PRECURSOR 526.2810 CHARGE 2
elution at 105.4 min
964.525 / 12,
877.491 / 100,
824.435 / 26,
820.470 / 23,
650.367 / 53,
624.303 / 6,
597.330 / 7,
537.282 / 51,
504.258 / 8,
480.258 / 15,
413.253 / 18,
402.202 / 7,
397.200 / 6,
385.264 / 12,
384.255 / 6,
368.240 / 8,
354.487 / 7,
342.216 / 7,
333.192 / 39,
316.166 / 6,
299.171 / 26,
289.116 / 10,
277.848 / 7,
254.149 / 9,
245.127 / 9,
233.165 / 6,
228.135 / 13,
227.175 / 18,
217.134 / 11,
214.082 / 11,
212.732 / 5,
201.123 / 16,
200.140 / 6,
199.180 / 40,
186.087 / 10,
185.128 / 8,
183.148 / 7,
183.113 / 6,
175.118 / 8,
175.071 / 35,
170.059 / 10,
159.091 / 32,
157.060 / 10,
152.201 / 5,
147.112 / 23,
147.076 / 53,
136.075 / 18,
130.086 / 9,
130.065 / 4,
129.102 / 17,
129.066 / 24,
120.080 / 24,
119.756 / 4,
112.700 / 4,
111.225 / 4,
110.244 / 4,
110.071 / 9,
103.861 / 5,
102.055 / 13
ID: SSGGLLGFWK (high)
Modifications: none; Chemical formula: C50H74N12O13; Matched intensity: 64%; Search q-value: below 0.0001; Observed mass: 1050.547 Da; Stretches of unproven order: none
Fragment annotation: 147.112 y1 | 333.192 y2 | 480.258 y3 | 537.282 y4 | 650.367 y5 | 820.470 y7 | 877.491 y8 | 964.525 y9 | 175.071 b2 | 289.116 b4 | 402.202 b5 | 129.102 y1-H2O | 130.086 y1-NH3 | 316.166 y2-NH3 | 157.060 b2-H2O | 214.082 b3-H2O | 147.076 a2 | 199.180 int(LL-CO) | 227.175 int(LL) | 228.135 int(GGL) | 504.258 int(LGFW) | 120.080 imm F | 159.091 imm W

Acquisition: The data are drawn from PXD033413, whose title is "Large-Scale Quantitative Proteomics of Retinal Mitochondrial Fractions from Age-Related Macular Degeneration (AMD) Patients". Material from Homo sapiens was analysed. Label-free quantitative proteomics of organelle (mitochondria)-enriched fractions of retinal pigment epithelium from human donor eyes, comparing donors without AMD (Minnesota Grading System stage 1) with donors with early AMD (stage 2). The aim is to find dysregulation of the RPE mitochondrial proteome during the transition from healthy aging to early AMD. Sample details: material: retinal pigment epithelium, organelle-enriched fraction; clinical group: early AMD (Minnesota Grading System stage 2). Protease: trypsin. The measurements were made on Orbitrap Fusion Lumos.